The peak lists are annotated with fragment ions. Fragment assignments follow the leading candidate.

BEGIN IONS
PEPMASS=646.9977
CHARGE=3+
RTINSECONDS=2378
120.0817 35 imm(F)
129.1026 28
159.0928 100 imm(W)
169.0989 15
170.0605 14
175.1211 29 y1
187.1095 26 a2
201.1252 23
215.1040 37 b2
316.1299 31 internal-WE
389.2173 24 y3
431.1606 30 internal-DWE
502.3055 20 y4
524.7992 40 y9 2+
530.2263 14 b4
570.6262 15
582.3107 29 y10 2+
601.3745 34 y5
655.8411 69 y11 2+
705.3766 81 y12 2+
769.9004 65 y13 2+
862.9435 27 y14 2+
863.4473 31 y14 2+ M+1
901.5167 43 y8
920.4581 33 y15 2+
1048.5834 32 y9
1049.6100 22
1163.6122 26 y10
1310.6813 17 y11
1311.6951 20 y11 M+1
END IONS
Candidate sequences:
- VDWEVFDFGDKVIVDR [99%]
Modified residues: none
Molecular formula: C90H131N21O27
Calculated monoisotopic mass: 1937.9523 Da
Error: +9.8 ppm
Bond coverage: 12 of 15
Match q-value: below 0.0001

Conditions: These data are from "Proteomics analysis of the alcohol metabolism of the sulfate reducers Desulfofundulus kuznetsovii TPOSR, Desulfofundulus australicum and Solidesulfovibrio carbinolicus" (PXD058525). Conditions of this sample: material: cells; genotype: wild type; treatment: electron donor: ethanol; dose: 20 mM; medium: sulfate basal medium with cobalt and vitamin B12; time: mid-exponential phase. The sample was digested using trypsin. The instrument in this experiment was Orbitrap Exploris 480; ions were fragmented by HCD.